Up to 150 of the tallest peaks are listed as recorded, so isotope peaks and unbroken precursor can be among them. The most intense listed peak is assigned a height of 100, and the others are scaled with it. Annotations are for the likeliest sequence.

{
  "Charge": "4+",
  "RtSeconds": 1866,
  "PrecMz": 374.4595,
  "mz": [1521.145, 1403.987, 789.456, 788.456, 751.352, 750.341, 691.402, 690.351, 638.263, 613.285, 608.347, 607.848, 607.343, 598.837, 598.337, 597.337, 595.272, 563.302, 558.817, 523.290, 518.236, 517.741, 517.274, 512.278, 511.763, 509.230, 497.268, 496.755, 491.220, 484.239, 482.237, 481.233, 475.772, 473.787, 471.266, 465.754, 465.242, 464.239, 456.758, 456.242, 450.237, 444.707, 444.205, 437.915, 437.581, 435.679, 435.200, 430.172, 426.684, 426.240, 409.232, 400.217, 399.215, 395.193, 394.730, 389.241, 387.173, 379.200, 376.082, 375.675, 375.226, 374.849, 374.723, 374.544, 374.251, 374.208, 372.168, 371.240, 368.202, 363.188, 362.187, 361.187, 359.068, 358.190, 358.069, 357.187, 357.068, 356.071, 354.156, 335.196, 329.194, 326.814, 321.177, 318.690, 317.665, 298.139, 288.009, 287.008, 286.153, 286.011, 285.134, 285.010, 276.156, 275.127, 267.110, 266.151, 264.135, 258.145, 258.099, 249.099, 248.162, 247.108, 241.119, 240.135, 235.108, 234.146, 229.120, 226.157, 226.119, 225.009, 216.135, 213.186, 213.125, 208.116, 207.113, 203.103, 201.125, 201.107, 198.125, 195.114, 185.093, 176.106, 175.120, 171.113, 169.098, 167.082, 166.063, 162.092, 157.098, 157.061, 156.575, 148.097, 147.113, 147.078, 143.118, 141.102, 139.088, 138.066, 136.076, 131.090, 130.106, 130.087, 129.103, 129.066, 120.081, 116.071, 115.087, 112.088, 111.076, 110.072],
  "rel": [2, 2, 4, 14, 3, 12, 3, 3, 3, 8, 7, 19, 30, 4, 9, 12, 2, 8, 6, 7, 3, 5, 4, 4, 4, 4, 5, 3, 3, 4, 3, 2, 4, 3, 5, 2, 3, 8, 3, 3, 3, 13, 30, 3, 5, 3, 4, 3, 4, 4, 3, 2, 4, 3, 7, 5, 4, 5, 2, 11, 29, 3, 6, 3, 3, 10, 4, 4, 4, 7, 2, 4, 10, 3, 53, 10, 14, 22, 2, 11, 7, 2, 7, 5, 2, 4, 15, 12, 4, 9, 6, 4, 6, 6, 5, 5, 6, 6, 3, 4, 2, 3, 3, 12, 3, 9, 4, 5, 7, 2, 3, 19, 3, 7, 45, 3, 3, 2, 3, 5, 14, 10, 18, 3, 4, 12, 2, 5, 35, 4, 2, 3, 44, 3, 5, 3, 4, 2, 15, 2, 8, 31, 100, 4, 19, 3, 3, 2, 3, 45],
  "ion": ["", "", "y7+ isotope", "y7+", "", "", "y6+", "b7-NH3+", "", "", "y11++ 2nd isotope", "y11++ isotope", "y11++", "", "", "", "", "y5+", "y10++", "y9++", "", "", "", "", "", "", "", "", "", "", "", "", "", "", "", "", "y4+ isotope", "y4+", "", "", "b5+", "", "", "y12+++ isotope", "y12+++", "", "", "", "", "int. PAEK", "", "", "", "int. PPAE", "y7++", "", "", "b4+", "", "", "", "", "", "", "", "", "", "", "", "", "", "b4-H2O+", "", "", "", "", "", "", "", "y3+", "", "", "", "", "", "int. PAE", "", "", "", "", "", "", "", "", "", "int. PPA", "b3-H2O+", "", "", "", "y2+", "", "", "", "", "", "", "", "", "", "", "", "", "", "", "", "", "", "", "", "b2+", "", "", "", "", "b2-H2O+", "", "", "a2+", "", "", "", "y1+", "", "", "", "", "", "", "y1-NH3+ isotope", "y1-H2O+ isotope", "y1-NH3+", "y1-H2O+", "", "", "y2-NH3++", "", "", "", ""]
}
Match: PSPPAEKPKVESTK, 98%
Molecular formula: C66H111N17O22
Intensity explained: 35%
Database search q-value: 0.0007

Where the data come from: The material is from Arabidopsis thaliana. The sample: material: seedlings; time: 8 days growth, 6 h biotin labelling; medium: liquid medium; extract: streptavidin-purified biotinylated proteins, on-bead trypsin digest. Enzymatic digestion was performed using trypsin. The data come from Q Exactive Plus.